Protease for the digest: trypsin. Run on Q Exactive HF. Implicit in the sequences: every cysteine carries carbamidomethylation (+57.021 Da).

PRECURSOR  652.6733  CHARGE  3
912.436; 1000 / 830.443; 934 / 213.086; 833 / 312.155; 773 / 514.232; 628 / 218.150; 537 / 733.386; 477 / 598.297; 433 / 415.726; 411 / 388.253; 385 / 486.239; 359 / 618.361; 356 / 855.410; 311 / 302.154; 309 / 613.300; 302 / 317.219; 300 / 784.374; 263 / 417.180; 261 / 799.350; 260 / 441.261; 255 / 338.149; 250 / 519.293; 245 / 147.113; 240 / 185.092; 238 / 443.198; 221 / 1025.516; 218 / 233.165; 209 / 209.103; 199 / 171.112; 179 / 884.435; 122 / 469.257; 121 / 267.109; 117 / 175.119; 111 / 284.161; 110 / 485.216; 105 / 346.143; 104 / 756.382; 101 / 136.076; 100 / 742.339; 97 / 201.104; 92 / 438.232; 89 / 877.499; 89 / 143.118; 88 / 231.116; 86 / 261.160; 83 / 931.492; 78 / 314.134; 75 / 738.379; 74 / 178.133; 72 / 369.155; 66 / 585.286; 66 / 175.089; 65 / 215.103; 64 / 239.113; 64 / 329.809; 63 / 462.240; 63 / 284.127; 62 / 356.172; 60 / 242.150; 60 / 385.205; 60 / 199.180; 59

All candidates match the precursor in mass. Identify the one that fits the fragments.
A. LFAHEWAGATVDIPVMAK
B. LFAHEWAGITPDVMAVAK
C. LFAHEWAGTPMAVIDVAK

Answer: B (LFAHEWAGITPDVMAVAK). b and y ions that find a matching peak: 8 for A, 17 for B and 9 for C.

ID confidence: near certain
Peak identities: {"912.436": "b8", "830.443": "y8", "213.086": "int. PD", "312.155": "int. PDV", "514.232": "int. PDVMA", "218.150": "y2", "733.386": "y7", "598.297": "b5", "415.726": "y8++", "388.253": "y4", "618.361": "y6", "855.410": "b7", "302.154": "int. VMA", "613.300": "int. PDVMAV", "317.219": "y3", "784.374": "b6", "417.180": "int. DVMA", "441.261": "a4", "519.293": "y5", "147.113": "y1", "185.092": "int. PD-CO", "443.198": "int. PDVM", "1025.516": "b9", "233.165": "a2", "209.103": "int. AH", "171.112": "int. GI", "884.435": "a8", "469.257": "b4", "267.109": "int. HE", "485.216": "int. FAHE", "346.143": "int. DVM", "756.382": "a6", "143.118": "int. GI-CO", "231.116": "int. VM", "261.160": "b2", "931.492": "y9", "314.134": "int. TPD", "215.103": "int. DV", "239.113": "int. HE-CO", "356.172": "int. FAH", "242.150": "int. AGI"}